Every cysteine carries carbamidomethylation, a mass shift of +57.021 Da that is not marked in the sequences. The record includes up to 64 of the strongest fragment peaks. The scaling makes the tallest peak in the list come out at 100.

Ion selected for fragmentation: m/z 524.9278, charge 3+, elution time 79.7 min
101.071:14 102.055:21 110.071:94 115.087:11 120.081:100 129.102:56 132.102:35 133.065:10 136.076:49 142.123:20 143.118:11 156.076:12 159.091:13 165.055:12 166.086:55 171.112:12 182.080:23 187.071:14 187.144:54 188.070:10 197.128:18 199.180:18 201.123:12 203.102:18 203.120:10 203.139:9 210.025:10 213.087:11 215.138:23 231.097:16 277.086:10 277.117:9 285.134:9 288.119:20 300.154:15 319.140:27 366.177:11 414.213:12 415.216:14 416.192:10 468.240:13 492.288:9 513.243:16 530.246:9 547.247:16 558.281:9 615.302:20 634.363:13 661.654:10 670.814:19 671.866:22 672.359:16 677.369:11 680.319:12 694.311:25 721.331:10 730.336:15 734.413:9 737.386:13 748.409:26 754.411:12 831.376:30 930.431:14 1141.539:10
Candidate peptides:
  ITEGLEVHFVEHY, probability 99%
Formula: C73H105N17O22 | Calculated monoisotopic mass: 1571.7620 Da | Precursor error: -0.3 ppm | Cleavages seen: 10 of 12 | Protein's organism: Homo sapiens | Observed mass: 1571.762 Da | Stretches of unproven order: G4-L5, V10-E11
Ion assignments: 182.080 (y_1 +Y); 319.140 (y_2 +H); 547.247 (y_4 +VE); 694.311 (y_5 +F); 831.376 (y_6 +H); 416.192 (y_6^2); 930.431 (y_7 +V); 530.246 (y_8^2 +E); 615.302 (y_10^2 +GL); 730.336 (y_12^2 +TE); 215.138 (b_2 +IT); 670.814 (y_11-H2O^2); 721.331 (y_12-H2O^2); 197.128 (b_2-H2O); 187.144 (a_2); 143.118 (internal GL-CO); 171.112 (internal GL); 187.071 (internal EG); 203.102 (internal TE-CO); 213.087 (internal TE-H2O); 231.097 (internal TE); 285.134 (internal HF); 288.119 (internal TEG); 300.154 (internal EGL); 366.177 (internal EVH); 513.243 (internal EVHF); 102.055 (Imm-E); 110.071 (Imm-H); 120.081 (Imm-F); 136.076 (Imm-Y)

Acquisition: The sample comes from Homo sapiens. Sample conditions: material: prefrontal cortex, sarkosyl-insoluble filament extract; clinical group: FTLD-TDP type C; extract: sarkosyl-insoluble, chymotrypsin digest; fraction: 4. Digestion: chymotrypsin. Measured on Q Exactive Plus (HCD).